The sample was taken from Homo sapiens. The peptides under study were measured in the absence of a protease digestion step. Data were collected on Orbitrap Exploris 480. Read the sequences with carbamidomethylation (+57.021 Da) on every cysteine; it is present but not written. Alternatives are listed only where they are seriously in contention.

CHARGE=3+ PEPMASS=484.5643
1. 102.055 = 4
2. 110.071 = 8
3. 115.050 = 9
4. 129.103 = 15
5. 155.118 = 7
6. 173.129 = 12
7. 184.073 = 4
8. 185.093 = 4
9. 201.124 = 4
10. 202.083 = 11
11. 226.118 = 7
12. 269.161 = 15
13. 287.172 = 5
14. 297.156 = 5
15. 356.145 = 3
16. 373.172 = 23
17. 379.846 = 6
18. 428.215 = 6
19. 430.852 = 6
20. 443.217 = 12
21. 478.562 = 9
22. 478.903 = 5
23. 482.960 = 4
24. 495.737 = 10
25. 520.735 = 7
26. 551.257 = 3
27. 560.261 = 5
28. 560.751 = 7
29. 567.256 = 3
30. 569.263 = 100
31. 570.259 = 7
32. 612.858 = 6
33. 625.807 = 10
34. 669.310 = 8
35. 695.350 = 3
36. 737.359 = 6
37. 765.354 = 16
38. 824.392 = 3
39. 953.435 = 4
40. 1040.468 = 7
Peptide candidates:
1. GGSLPSEEKGHPQE - 99%
Formula: C60H94N18O24
Share of listed intensity explained: 68%
Backbone bonds with an ion: 9 of 13
Taxon: Homo sapiens
Precursor neutral mass: 1450.671 Da
Assignments:
373.172,y3+
567.256,y5+
695.350,y6+
824.392,y7+
953.435,y8+
1040.468,y9+
520.735,y9++
569.263,y10++
625.807,y11++
115.050,b2+
202.083,b3+
443.217,b9++
356.145,y3-NH3+
560.261,y10-H2O++
560.751,y10-NH3++
184.073,b3-H2O+
297.156,b4-H2O+
478.562,precursor-H2O+++
173.129,SL-CO internal
185.093,PS internal
201.124,SL internal
226.118,PQ internal
102.055,Imm-E
110.071,Imm-H